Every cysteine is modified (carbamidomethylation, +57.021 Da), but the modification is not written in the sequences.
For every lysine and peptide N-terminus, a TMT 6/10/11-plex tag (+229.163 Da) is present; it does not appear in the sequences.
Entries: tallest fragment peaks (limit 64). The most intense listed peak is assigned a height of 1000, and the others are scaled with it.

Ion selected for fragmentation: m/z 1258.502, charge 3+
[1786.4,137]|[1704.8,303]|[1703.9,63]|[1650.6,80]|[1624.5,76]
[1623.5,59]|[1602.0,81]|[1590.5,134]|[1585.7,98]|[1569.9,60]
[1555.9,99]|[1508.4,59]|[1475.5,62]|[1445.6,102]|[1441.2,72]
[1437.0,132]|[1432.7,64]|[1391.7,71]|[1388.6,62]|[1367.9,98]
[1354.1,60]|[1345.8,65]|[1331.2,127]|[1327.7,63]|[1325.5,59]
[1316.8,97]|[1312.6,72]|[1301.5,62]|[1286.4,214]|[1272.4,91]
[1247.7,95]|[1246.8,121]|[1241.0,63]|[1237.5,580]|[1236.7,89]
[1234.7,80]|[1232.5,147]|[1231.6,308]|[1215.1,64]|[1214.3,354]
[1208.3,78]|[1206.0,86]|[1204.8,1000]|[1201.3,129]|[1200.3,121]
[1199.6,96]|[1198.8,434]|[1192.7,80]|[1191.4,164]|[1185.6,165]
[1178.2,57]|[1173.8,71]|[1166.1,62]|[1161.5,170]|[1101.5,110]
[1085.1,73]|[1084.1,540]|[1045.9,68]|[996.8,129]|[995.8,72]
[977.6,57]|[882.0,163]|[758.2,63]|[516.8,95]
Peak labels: nothing assigned
Peptide: unassigned

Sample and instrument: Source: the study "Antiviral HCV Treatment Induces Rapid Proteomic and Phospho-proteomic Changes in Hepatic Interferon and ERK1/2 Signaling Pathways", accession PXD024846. In terms of species, the sample is from Homo sapiens. Conditions of this sample: material: liver biopsy; clinical group: chronic hepatitis C virus infection; treatment: before and after direct-acting antiviral therapy mixed in TMT plex. Which instrument? Orbitrap Fusion. Expect fragment mass errors of up to 0.5 m/z.